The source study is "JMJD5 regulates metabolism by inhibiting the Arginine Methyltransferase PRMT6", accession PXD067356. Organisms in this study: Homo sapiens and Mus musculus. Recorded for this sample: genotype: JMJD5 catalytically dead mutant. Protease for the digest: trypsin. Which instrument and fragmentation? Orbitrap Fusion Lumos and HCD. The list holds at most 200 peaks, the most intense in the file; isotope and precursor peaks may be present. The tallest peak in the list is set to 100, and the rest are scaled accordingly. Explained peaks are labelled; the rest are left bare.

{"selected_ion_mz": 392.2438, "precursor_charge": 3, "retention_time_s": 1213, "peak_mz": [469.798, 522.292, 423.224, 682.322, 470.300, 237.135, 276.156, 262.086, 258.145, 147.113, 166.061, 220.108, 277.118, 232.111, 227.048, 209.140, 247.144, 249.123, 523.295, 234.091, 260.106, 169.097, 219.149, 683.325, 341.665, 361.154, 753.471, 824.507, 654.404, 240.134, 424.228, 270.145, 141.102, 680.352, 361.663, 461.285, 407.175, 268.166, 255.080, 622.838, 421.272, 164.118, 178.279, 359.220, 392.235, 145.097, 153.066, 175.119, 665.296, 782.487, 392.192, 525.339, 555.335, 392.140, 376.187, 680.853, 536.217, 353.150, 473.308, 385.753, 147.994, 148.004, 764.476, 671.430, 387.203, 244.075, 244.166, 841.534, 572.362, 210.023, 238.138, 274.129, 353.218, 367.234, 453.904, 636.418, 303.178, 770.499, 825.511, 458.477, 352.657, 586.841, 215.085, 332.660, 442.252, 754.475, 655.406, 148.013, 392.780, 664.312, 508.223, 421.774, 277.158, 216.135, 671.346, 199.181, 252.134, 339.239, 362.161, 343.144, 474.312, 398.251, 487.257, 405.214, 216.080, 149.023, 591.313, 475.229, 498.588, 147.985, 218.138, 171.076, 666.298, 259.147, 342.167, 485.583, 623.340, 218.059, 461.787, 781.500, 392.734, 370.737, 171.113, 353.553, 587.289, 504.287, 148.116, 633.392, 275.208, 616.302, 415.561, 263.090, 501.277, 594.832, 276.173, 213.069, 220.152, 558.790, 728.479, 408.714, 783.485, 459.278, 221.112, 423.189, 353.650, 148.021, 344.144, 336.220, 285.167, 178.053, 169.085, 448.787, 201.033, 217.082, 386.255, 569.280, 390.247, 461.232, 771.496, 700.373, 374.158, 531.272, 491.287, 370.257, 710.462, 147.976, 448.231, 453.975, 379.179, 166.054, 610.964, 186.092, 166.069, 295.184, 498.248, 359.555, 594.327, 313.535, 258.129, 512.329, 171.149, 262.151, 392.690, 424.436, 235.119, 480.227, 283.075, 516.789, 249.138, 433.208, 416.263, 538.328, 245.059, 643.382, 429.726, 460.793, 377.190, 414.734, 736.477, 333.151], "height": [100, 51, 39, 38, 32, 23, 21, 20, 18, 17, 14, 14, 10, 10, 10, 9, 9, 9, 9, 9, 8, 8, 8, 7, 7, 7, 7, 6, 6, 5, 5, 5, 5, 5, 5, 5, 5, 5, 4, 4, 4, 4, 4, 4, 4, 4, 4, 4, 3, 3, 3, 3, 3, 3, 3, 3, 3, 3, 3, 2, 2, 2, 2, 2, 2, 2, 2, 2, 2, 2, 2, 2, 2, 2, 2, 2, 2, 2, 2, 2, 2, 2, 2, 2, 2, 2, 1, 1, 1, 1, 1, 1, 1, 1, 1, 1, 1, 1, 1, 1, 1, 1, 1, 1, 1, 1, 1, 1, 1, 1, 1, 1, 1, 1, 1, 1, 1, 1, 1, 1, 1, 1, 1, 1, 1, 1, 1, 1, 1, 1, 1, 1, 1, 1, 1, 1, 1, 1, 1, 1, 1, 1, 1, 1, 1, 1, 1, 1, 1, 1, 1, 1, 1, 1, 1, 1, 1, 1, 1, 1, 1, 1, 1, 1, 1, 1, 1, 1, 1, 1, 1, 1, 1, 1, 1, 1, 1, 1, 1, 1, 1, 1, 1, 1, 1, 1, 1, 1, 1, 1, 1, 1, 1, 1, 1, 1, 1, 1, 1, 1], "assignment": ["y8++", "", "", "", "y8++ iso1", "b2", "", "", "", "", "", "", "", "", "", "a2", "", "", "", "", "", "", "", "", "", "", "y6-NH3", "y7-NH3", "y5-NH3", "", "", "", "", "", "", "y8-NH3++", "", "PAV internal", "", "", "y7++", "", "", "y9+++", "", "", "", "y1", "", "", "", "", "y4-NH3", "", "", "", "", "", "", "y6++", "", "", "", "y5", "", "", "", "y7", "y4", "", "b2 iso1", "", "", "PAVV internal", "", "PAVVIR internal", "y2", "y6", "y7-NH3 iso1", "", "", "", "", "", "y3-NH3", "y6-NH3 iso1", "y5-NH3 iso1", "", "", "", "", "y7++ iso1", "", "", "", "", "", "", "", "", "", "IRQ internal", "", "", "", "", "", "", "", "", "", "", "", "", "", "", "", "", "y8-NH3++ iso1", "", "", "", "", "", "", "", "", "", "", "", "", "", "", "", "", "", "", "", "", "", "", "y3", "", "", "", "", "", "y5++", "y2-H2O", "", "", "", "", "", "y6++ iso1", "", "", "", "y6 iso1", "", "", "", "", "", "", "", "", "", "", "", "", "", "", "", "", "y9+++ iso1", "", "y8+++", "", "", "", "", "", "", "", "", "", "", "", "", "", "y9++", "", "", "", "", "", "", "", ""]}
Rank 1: VHPAVVIRQR - confident
Modified residues: none
Theoretical neutral mass: 1173.7095 Da
Precursor error: +0.1 ppm
Matched intensity: 30%
Bond coverage: 9 of 9
Protein match: Large ribosomal subunit protein uL14 (RPL23, P62829)